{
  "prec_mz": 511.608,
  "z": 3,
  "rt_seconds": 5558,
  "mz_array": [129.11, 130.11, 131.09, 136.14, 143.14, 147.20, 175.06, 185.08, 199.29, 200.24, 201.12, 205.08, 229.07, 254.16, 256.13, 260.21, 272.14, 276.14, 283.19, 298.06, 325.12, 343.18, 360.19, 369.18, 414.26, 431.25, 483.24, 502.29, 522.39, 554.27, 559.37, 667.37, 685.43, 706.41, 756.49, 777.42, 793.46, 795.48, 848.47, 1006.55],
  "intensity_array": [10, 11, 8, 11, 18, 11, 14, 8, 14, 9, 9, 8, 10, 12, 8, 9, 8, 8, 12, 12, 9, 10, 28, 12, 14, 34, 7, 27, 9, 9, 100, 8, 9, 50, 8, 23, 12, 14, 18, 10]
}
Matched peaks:
| m/z | ion |
|---|---|
| 559.37 | y6+ |
| 706.41 | y7+ |
| 431.25 | y4+ |
| 360.19 | y3+ |
| 502.29 | y5+ |
| 777.42 | y8+ |
| 848.47 | y9+ |
| 143.14 | b2+ |
| 414.26 | b5+ or b10++ |
| 175.06 | y1+ |
| 1006.55 | y11+ |
| 343.18 | b4+ or b8++ |
| 685.43 | b8+ |
| 325.12 | b4-H2O+ |
| 256.13 | b3+ |
| 667.37 | b8-H2O+ |
| 756.49 | b9+ |
Proposed peptide: AALSALSAAAFGAAGQR (secure, 99%)
Mods: none
Molecular formula: C66H109N21O21
Calculated mass: 1531.8107 Da
Matched intensity: 62%
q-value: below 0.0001
Protein: methylmalonate-semialdehyde dehydrogenase (CoA acylating) (AB1Y20_006034, A0AB34J4L3)

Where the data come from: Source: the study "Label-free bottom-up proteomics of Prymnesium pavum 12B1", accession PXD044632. Sample organism: Prymnesium parvum. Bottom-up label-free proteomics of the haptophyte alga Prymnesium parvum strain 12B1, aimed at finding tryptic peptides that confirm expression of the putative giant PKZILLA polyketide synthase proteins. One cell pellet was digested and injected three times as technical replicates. The protease used was trypsin. Precursors were fragmented using HCD; instrument: Orbitrap Fusion. Fragment m/z values are accurate only to about 0.5.